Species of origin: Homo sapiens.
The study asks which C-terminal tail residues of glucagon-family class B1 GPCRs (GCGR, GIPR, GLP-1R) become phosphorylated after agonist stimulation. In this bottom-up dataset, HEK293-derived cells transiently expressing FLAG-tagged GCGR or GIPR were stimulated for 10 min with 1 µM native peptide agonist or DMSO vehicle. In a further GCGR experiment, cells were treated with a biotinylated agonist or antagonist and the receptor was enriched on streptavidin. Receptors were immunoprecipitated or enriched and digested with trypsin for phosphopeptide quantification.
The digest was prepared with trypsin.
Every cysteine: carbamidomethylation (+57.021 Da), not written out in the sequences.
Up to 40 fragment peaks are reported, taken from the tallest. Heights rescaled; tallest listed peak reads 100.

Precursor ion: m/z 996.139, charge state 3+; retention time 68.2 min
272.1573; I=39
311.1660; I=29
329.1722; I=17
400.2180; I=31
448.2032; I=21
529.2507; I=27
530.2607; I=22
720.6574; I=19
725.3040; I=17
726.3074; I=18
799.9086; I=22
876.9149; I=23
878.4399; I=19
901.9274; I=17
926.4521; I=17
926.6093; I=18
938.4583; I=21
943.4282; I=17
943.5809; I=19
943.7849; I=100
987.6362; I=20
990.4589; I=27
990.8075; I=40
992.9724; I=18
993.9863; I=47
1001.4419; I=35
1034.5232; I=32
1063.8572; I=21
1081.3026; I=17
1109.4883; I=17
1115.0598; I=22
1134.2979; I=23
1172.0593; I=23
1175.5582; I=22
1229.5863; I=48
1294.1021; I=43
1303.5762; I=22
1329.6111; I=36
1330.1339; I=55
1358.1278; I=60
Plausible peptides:
  SALGAEDNYTLVSHLIATEYLNYEDGK: highly likely, 90%
PTMs: none | Molecular formula: C132H200N32O47 | Calculated monoisotopic mass: 2985.4244 Da | Share of listed intensity explained: 47% | Backbone bonds with an ion: 12 of 26 | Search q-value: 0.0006 | Source protein: Methionine--tRNA ligase, cytoplasmic (MARS1, P56192) | Species: Homo sapiens | Precursor neutral mass: 2985.395 Da | Order taken from the database: S1-L3, Y9-L11, S13-A17, T18-E19, Y20-L21, N22-Y23, E24-K27
Assigned peaks: 448.2032 y4, 725.3040 y6, 1001.4419 y8, 876.9149 y15^2, 926.4521 y16^2, 1115.0598 y19^2, 1172.0593 y20^2, 1229.5863 y21^2, 1294.1021 y22^2, 1329.6111 y23^2, 1358.1278 y24^2, 272.1573 b3, 329.1722 b4, 400.2180 b5, 529.2507 b6, 878.4399 b17^2, 311.1660 b4-H2O, 990.4589 p-NH3^3